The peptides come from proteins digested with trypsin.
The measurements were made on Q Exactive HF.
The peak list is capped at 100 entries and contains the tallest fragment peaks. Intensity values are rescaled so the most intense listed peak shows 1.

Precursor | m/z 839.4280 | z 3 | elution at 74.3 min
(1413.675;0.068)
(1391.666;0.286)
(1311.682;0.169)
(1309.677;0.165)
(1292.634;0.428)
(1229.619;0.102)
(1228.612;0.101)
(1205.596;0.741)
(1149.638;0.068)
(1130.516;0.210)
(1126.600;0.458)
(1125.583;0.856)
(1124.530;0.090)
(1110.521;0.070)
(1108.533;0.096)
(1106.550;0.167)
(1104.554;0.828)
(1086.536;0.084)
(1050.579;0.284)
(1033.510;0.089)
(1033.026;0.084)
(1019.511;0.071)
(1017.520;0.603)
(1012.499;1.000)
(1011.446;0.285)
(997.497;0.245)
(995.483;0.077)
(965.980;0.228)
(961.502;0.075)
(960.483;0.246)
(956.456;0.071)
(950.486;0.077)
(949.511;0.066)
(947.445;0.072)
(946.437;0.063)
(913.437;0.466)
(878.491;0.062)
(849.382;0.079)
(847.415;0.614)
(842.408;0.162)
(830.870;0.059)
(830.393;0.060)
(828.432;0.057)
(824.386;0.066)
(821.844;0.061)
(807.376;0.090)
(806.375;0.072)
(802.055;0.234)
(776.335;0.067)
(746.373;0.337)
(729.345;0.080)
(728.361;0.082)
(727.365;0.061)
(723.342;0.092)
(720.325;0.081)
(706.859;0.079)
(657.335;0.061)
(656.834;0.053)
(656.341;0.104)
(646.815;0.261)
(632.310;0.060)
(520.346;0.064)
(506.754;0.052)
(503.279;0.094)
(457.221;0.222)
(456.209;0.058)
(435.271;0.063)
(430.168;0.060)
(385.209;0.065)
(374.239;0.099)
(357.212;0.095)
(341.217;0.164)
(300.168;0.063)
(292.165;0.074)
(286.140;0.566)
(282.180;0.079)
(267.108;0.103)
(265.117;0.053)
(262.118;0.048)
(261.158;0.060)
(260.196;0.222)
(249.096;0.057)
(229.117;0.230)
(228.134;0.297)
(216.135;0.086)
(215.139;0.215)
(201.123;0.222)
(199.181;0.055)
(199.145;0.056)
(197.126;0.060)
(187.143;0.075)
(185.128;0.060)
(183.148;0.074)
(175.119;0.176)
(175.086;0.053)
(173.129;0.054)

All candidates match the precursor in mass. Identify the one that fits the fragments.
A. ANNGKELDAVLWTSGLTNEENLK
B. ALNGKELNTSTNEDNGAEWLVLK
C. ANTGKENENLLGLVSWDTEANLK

A.

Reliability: 0.99
Ion assignments:
- 187.143: int. LT-CO
- 197.126: int. LT-H2O
- 215.139: int. LT
- 228.134: int. NL
- 260.196: y2
- 300.168: int. LW
- 357.212: y3-NH3
- 374.239: y3
- 457.221: b9 2+
- 503.279: y4
- 506.754: b10 2+
- 656.341: b12 2+
- 706.859: b13 2+
- 727.365: b7
- 728.361: y6-H2O
- 729.345: y6-NH3
- 746.373: y6
- 824.386: b8-H2O
- 830.393: y7-NH3
- 842.408: b8
- 847.415: y7
- 913.437: b9
- 960.483: y8
- 995.483: b10-NH3
- 1012.499: b10
- 1017.520: y9
- 1086.536: y10-H2O
- 1104.554: y10
- 1125.583: b11
- 1205.596: y11
- 1311.682: b12
- 1391.666: y12
Likely interfering peptide: DLGVPAIGFSPM[Oxidation]NNTK [z=2] - b2 229.117, b3 286.140, b4 385.209, y9 1011.446, y10 1124.530, y12 1292.634